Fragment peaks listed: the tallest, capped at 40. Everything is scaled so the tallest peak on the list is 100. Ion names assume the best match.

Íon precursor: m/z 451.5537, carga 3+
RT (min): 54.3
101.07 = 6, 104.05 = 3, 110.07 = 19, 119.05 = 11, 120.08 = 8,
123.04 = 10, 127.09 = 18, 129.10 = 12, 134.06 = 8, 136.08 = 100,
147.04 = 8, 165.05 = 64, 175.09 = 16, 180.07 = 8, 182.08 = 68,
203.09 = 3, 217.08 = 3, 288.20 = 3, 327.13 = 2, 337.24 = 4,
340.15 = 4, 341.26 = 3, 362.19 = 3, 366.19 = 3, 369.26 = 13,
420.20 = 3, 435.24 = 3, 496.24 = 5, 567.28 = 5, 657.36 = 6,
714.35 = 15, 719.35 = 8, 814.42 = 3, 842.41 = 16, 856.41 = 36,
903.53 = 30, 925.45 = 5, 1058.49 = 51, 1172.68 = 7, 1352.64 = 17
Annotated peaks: y1 (182.08) | b2 (203.09) | b3 (340.15) | b4 (496.24) | b5 (567.28) | b6 (714.35) | b7 (842.41) | b9 (1058.49) | b8-H2O (925.45) | a2 (175.09) | a7 (814.42) | p (1352.64) | int. TD (217.08) | imm Q (101.07) | imm M (104.05) | imm H (110.07) | imm F (120.08) | imm Y (136.08)
First choice: AMHRAFQTDLY [very high]
PTMs: none
Share of listed intensity explained: 57%
Backbone bonds with an ion: 8 of 10
From protein: BBSome complex member BBS1 (BBS1, Q8NFJ9)
Organism: Homo sapiens
Precursor neutral mass: 1351.639 Da

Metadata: This one is from Homo sapiens. Experimental condition: extract: MHC class I immunoprecipitated peptides. Proteolytic digestion was not part of the sample preparation. Instrument: orbitrap.